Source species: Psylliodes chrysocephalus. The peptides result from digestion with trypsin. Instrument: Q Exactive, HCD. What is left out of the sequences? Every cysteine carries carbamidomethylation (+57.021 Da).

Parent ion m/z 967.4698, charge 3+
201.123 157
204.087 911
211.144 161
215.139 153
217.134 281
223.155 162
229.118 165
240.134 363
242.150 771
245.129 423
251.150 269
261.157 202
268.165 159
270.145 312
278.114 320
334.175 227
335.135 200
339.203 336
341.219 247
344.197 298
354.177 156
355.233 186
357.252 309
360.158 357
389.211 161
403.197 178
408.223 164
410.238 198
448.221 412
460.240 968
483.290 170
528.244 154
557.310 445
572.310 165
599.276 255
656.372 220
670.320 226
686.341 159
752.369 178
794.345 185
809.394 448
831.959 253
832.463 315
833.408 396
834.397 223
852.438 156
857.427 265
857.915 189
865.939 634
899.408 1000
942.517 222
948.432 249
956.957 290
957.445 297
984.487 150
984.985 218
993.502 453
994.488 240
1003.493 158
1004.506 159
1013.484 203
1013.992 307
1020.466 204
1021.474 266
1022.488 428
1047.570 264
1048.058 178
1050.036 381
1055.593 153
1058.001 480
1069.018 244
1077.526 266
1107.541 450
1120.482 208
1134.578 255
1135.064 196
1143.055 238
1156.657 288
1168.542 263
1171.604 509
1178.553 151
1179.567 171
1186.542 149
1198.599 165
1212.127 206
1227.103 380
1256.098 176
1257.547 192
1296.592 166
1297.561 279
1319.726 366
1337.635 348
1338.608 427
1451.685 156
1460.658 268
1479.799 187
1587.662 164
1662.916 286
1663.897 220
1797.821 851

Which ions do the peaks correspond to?
460.240,y4
833.408,y7 +MLE
948.432,y8 +N(+0.98)
1120.482,y10 +GD
1257.547,y11 +H
1587.662,y14 +SGW
794.345,y14++
1797.821,y16 +PI
899.408,y16++
1022.488,y18++ +FV
1058.001,y19++ +A
1107.541,y20++ +V
1143.055,y21++ +A
1178.553,y22++ +A
1227.103,y23++ +P
334.175,b3 +IGY
448.221,b4 +N
1004.506,b10
1013.484,y18-H2O++
528.244,b5-NH3
599.276,b6-NH3
670.320,b7-NH3
240.134,PAA internal
242.150,AAV internal
335.135,GYN internal
339.203,PAAV internal
344.197,FVP internal
354.177,NPAA internal
360.158,N(+0.98)ML internal
410.238,PAAVA internal
557.310,PAAVAF internal
1013.992,y18-H2O++ iso1

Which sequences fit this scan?
IGYNPAAVAFVPISGWHGDN(+0.98)MLEPSEK
Assignment confidence: 95%

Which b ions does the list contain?
b3, b4 and b10.

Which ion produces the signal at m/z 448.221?
m/z 448.221 is labelled b4, which refers to the first 4 residues (IGYN), charge 1+.